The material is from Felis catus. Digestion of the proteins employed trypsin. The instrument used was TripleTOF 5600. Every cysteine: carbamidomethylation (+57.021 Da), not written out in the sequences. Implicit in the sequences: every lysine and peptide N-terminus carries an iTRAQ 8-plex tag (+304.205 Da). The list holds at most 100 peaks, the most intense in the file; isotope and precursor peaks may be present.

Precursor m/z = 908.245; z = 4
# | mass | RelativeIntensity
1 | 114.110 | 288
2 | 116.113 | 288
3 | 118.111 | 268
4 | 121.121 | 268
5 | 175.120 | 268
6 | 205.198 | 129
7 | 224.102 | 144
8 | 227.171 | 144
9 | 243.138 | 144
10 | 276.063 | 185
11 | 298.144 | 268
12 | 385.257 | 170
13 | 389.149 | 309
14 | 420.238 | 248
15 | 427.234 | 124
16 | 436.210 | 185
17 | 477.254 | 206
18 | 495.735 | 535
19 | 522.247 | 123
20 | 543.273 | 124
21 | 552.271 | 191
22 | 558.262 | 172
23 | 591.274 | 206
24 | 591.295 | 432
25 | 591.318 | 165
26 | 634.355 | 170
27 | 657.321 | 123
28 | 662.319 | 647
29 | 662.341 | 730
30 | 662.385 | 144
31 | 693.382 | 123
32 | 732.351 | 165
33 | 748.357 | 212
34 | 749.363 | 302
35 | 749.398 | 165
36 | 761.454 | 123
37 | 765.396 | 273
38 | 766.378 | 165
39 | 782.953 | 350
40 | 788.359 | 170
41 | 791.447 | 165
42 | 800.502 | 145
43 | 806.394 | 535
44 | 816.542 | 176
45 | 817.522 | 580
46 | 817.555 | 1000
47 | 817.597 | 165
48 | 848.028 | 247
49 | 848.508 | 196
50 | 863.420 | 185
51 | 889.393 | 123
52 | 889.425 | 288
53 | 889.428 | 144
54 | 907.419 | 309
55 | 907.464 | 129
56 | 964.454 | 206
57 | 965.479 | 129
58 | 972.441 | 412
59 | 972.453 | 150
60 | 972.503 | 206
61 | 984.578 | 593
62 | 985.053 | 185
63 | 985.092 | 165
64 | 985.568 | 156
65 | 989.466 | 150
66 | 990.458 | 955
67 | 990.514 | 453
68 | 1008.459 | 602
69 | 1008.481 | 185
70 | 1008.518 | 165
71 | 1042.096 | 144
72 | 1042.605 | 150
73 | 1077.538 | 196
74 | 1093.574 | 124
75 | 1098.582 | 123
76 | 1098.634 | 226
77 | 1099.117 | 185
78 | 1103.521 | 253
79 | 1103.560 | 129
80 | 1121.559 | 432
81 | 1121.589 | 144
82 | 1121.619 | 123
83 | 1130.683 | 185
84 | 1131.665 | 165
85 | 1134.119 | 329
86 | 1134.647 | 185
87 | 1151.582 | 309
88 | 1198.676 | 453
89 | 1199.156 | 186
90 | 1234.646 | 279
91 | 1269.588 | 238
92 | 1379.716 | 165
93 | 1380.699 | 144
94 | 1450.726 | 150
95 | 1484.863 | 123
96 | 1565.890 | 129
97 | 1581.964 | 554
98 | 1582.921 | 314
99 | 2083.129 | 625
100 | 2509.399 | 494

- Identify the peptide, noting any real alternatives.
  1. DGNASGTTLLEALDCILPPTRPTDKPLR [99%]

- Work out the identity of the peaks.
  114.110	reporter
116.113	reporter
118.111	reporter
121.121	reporter
175.120	y1
385.257	y3
389.149	int LDC
420.238	b1
477.254	b2
591.295	b3
662.341	b4
732.351	b5-NH3
749.363	b5
782.953	y11-NH3^2
806.394	b6
817.555	y4
848.028	y12^2
889.428	b7-H2O
984.578	y14^2
1008.481	b8
1042.096	y15^2
1042.605	y15^2 isotope
1093.574	a9
1098.634	y16^2
1103.560	b9-H2O
1121.559	b9
1130.683	y7
1198.676	y18^2
1234.646	b10
1484.863	y10
1581.964	y11
2083.129	y15
2509.399	y19

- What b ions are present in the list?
  b1, b2, b3, b4, b5, b6, b8, b9 and b10.